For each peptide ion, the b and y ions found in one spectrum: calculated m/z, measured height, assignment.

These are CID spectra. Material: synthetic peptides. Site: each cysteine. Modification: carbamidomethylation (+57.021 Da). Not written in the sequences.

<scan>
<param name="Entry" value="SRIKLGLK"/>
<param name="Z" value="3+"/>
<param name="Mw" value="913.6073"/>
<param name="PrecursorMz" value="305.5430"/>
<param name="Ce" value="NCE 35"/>
<Mz>122.574 147.113 159.113 179.116 215.655 243.163 244.140 260.197 279.702 299.705 317.218 328.216 336.244 357.224 384.758 414.295 430.302 485.319 558.397 598.404 655.425</Mz>
<I>1 22 1 1 35 7 22 5 2 100 59 6 4 24 27 1 41 42 1 3 1</I>
<assignment>"b_2^2" "y_1" "y_3^2" "b_3^2" "y_4^2" "b_4^2" "b_2" "y_2" "y_5^2" "b_5^2" "y_3" "b_6^2" "y_6^2" "b_3" "b_7^2" "y_7^2" "y_4" "b_4" "y_5" "b_5" "b_6"</assignment>
</scan>

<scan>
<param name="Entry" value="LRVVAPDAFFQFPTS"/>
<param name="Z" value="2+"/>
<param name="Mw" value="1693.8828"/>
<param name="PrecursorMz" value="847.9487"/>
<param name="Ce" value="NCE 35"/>
<Mz>270.192 304.150 369.261 376.227 411.745 451.219 468.329 485.279 539.366 558.814 579.277 622.843 636.419 696.377 726.346 744.904 751.446 791.407 795.427 822.483 873.414 944.451 969.552 1059.478 1116.620 1156.531 1227.568 1244.679 1326.636 1391.747 1425.705 1488.800</Mz>
<I>2 27 2 1 1 23 16 1 36 2 4 7 1 28 13 8 8 1 18 13 4 3 34 1 24 35 18 49 2 100 2 1</I>
<assignment>"b_2" "y_3" "b_3" "b_7^2" "b_8^2" "y_4" "b_4" "b_9^2" "b_5" "b_10^2" "y_5" "b_11^2" "b_6" "b_12^2" "y_6" "b_13^2" "b_7" "y_14^2" "b_14^2" "b_8" "y_7" "y_8" "b_9" "y_9" "b_10" "y_10" "y_11" "b_11" "y_12" "b_12" "y_13" "b_13"</assignment>
</scan>

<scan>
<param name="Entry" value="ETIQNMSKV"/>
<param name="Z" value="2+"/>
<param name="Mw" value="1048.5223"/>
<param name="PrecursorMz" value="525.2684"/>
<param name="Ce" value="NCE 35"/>
<Mz>231.098 232.631 246.181 289.652 333.213 344.182 353.681 410.223 464.254 466.729 472.240 578.297 586.283 706.355 717.324 804.356 819.439 920.487 932.451</Mz>
<I>8 1 48 1 81 6 10 26 39 87 14 100 7 59 23 41 25 1 24</I>
<assignment>"b_2" "y_4^2" "y_2" "y_5^2" "y_3" "b_3" "y_6^2" "y_7^2" "y_4" "b_8^2" "b_4" "y_5" "b_5" "y_6" "b_6" "b_7" "y_7" "y_8" "b_8"</assignment>
</scan>

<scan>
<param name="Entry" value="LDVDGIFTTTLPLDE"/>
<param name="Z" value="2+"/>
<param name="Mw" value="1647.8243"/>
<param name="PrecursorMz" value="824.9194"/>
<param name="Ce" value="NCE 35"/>
<Mz>263.087 328.187 376.171 443.214 473.224 500.235 586.308 613.319 687.356 760.388 788.404 861.435 889.451 962.483 1036.520 1063.531 1149.604 1176.615 1206.625 1273.667 1321.652 1386.751 1420.721 1501.778 1535.748</Mz>
<I>4 1 1 3 98 5 22 55 13 19 23 18 28 11 100 12 2 78 1 1 2 6 1 3 1</I>
<assignment>"y_2" "b_3" "y_3" "b_4" "y_4" "b_5" "y_5" "b_6" "y_6" "b_7" "y_7" "b_8" "y_8" "b_9" "y_9" "b_10" "y_10" "b_11" "y_11" "b_12" "y_12" "b_13" "y_13" "b_14" "y_14"</assignment>
</scan>

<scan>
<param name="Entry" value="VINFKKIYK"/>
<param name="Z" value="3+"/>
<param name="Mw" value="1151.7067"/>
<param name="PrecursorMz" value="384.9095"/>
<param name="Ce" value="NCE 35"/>
<Mz>147.113 212.134 213.160 276.181 301.687 310.176 327.203 340.229 365.734 413.763 422.276 423.260 470.784 474.271 503.808 527.326 551.355 602.366 679.450 730.461 826.519 843.545</Mz>
<I>1 1 11 3 1 2 2 1 2 5 1 3 100 1 1 72 2 1 2 1 1 1</I>
<assignment>"y_1" "y_3^2" "b_2" "y_4^2" "b_5^2" "y_2" "b_3" "y_5^2" "b_6^2" "y_6^2" "b_7^2" "y_3" "y_7^2" "b_4" "b_8^2" "y_8^2" "y_4" "b_5" "y_5" "b_6" "y_6" "b_7"</assignment>
</scan>

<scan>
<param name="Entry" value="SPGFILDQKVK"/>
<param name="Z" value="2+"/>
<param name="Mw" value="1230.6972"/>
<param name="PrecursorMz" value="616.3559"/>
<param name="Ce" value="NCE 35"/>
<Mz>185.092 242.114 246.181 309.184 365.727 374.276 389.182 422.269 493.769 495.803 502.266 502.335 524.313 543.303 572.840 730.377 730.446 843.530 858.436 986.531 990.598 1047.620 1085.599 1144.672</Mz>
<I>2 10 5 1 1 5 18 4 1 9 64 64 61 5 28 100 100 64 5 11 14 17 23 1</I>
<assignment>"b_2" "b_3" "y_2" "y_5^2" "y_6^2" "y_3" "b_4" "y_7^2" "b_9^2" "y_8^2" "b_5" "y_4" "y_9^2" "b_10^2" "y_10^2" "b_7" "y_6" "y_7" "b_8" "b_9" "y_8" "y_9" "b_10" "y_10"</assignment>
</scan>

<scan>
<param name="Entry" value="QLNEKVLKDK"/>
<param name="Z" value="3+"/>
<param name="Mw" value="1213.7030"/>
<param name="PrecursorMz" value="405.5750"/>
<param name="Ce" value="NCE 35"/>
<Mz>147.113 242.150 252.163 262.140 301.697 356.193 356.703 365.745 390.235 413.245 430.266 477.293 485.235 487.287 503.319 534.806 543.830 602.387 613.330 712.399 730.482 825.483</Mz>
<I>25 7 4 7 29 3 11 28 23 5 3 10 18 74 27 100 37 11 2 1 1 1</I>
<assignment>"y_1" "b_2" "y_4^2" "y_2" "y_5^2" "b_3" "b_6^2" "y_6^2" "y_3" "b_7^2" "y_7^2" "b_8^2" "b_4" "y_8^2" "y_4" "b_9^2" "y_9^2" "y_5" "b_5" "b_6" "y_6" "b_7"</assignment>
</scan>

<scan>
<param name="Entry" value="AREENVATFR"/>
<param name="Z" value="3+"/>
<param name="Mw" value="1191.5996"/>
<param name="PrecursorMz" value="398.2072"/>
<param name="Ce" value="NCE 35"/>
<Mz>175.119 212.121 228.146 243.619 247.640 297.174 300.640 322.187 350.175 354.195 357.188 385.693 418.717 423.235 436.217 483.238 486.231 494.272 509.751 561.289 593.341 600.274 699.342 707.383 770.379</Mz>
<I>2 3 2 1 17 3 9 8 100 2 1 48 1 54 3 1 2 71 1 1 2 14 13 1 1</I>
<assignment>"y_1" "y_3^2" "b_2" "b_4^2" "y_4^2" "y_5^2" "b_5^2" "y_2" "b_6^2" "y_6^2" "b_3" "b_7^2" "y_7^2" "y_3" "b_8^2" "y_8^2" "b_4" "y_4" "b_9^2" "y_9^2" "y_5" "b_5" "b_6" "y_6" "b_7"</assignment>
</scan>